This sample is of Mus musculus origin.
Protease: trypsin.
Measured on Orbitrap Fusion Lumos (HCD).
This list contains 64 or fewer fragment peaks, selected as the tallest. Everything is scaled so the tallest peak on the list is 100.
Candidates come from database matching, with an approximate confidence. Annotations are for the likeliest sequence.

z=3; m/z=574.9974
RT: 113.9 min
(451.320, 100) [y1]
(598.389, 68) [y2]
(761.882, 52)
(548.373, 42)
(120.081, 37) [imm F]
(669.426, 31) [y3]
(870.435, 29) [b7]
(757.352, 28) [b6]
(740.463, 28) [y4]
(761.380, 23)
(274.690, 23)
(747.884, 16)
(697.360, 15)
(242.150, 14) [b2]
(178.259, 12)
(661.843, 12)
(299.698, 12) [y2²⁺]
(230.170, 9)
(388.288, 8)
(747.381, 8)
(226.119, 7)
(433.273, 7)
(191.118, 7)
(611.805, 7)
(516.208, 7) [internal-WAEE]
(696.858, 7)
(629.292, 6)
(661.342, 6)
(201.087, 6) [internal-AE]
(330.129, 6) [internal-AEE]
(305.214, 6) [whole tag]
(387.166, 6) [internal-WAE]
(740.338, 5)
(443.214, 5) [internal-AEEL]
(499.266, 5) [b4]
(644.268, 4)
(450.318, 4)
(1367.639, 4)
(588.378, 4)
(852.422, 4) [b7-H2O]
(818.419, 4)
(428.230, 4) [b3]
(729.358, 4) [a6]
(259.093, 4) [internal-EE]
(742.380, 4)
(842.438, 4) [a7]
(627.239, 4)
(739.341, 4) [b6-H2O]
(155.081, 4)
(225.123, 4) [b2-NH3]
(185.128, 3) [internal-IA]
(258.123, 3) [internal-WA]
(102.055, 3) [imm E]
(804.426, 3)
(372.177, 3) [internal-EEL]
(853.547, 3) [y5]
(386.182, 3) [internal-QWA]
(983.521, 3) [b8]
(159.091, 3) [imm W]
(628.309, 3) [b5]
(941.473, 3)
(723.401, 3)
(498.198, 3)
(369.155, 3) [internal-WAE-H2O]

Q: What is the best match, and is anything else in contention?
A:
* IQWAEELIAAFK(+304.21): 99%

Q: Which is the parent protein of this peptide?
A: Citramalyl-CoA lyase, mitochondrial (Clybl, Q8R4N0), residues 289 to 300; it is shared, with other genes numbering 1.

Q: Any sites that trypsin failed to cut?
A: The peptide contains none.

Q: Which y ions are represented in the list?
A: y1, y2, y3, y4 and y5.